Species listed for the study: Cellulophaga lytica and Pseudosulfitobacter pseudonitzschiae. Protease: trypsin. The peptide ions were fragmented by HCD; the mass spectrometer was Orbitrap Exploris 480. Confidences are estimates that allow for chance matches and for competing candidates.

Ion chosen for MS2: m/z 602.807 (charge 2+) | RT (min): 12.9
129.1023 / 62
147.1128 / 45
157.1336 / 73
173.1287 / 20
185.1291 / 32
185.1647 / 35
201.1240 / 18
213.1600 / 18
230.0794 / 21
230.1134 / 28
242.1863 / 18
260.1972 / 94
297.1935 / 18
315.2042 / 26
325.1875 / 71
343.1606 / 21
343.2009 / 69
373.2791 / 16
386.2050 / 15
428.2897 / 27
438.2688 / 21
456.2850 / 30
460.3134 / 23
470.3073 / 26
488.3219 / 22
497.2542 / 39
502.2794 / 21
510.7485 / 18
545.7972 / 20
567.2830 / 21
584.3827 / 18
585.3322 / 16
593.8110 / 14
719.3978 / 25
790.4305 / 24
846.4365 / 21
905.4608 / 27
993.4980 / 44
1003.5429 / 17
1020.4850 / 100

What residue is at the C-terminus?
That is lysine (K).

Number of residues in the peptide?
It contains 11 residues.

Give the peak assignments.
y1-H2O (129.1023), y1 (147.1128), a2 (157.1336), b2 (185.1291), y9++ (510.7485), y10++ (567.2830), y6 (719.3978), y7 (790.4305), y8 (905.4608), y9 (1020.4850)

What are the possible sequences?
ALDDASEDLKK
Est. probability: 0.98
Other possibilities: none

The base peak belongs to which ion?
The peak at m/z 1020.4850 comes from y9, that is, the last 9 residues (DDASEDLKK), charge 1+.